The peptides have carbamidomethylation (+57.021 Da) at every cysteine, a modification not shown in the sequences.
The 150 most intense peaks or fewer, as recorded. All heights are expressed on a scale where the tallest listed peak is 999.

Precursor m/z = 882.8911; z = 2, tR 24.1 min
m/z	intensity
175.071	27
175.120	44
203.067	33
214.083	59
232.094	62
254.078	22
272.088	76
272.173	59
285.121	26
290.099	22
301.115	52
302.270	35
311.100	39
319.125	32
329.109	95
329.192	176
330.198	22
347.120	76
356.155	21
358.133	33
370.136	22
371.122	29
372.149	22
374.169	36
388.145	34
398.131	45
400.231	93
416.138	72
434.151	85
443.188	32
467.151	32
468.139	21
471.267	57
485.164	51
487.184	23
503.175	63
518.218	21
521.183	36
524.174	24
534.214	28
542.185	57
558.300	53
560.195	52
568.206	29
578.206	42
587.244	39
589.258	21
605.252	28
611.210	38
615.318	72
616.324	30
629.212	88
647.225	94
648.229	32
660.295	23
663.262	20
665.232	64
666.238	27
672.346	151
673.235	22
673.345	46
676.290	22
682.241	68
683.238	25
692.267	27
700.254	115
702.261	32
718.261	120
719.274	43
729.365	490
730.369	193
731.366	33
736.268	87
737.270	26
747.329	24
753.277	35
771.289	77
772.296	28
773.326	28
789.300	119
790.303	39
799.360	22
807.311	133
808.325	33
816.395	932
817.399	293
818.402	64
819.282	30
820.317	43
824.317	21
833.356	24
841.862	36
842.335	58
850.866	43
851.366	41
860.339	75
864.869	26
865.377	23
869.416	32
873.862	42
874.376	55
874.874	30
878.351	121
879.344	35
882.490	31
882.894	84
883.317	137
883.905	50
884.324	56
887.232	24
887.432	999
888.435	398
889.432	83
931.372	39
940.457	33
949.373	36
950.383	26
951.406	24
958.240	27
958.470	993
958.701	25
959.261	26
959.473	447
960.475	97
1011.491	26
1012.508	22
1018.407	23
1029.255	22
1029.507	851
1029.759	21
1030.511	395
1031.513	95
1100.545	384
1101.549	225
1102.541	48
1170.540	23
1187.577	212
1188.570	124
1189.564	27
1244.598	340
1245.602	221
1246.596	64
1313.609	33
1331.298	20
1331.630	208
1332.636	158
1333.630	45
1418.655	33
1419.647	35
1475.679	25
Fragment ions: 175.120 [y1], 272.173 [y2], 329.192 [y3], 400.231 [y4], 471.267 [y5], 558.300 [y6], 615.318 [y7], 672.346 [y8], 729.365 [y9], 816.395 [y10], 887.432 [y11], 958.470 [y12], 1029.507 [y13], 1100.545 [y14], 1187.577 [y15], 1244.598 [y16], 1331.630 [y17], 1418.655 [y18], 1475.679 [y19], 203.067 [b2], 290.099 [b3], 347.120 [b4], 434.151 [b5], 521.183 [b6], 578.206 [b7], 665.232 [b8], 736.268 [b9], 807.311 [b10], 878.351 [b11], 799.360 [y10-NH3], 869.416 [y11-H2O], 940.457 [y12-H2O], 1011.491 [y13-H2O], 1170.540 [y15-NH3], 1313.609 [y17-H2O], 272.088 [b3-H2O], 329.109 [b4-H2O], 416.138 [b5-H2O], 503.175 [b6-H2O], 560.195 [b7-H2O], 647.225 [b8-H2O], 718.261 [b9-H2O], 789.300 [b10-H2O], 860.339 [b11-H2O], 931.372 [b12-H2O], 1018.407 [b13-H2O], 175.071 [a2], 319.125 [a4], 874.376 [prec-NH3^2+], 882.894 [prec^2+], 214.083 [SSG-H2O internal], 232.094 [SSG internal], 330.198 [y3 iso1], 616.324 [y7 iso1], 648.229 [b8-H2O iso1], 666.238 [b8 iso1], 673.345 [y8 iso1], 730.369 [y9 iso1], 731.366 [y9 iso2], 737.270 [b9 iso1], 790.303 [b10-H2O iso1], 817.399 [y10 iso1], 818.402 [y10 iso2], 874.874 [prec-NH3^2+ iso1], 888.435 [y11 iso1], 889.432 [y11 iso2], 959.473 [y12 iso1], 960.475 [y12 iso2], 1030.511 [y13 iso1], 1031.513 [y13 iso2], 1101.549 [y14 iso1], 1188.570 [y15 iso1], 1189.564 [y15 iso2], 1245.602 [y16 iso1], 1246.596 [y16 iso2], 1332.636 [y17 iso1], 1333.630 [y17 iso2], 1419.647 [y18 iso1]
Candidate sequences: {"DSSGSSGSAAAASGGGSAAGPR": 0.99}
Modified residues: none
Formula: C66H109N25O32
Error: +0.3 ppm
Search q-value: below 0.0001
Organism: Ectocarpus siliculosus
Order not fixed by the main ion series: D1-S2

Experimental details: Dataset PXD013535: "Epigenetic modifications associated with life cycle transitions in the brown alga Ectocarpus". Sample source (organism): Ectocarpus siliculosus. Sample conditions: strain: Ec32; material: histones from isolated nuclei; extract: acid-extracted histones, SDS-PAGE gel band, protease digest. Protease for the digest: trypsin. Instrument: Q Exactive HF-X, HCD.